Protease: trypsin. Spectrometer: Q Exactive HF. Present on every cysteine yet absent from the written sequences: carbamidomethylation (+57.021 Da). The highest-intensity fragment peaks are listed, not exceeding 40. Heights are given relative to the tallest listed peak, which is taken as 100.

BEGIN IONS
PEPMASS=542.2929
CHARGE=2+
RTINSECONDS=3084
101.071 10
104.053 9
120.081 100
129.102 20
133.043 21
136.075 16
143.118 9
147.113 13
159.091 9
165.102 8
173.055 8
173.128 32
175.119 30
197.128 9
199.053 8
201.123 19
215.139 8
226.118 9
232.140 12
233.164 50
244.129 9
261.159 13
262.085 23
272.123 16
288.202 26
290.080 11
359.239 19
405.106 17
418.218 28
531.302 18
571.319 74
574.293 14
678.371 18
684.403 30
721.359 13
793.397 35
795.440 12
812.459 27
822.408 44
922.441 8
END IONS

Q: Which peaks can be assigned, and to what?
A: y5 571.319, y6 684.403, y1 175.119, y7 812.459, y3 359.239, b3 272.123, y7-NH3 795.440, immonium Q 101.071, a3 244.129, b2 173.055

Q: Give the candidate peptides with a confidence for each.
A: DGVQLPDIAR (confidence 99%)

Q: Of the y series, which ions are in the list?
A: y1, y3, y5, y6 and y7.

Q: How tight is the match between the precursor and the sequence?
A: Theoretical m/z = 542.2933, thus error = -0.7 ppm.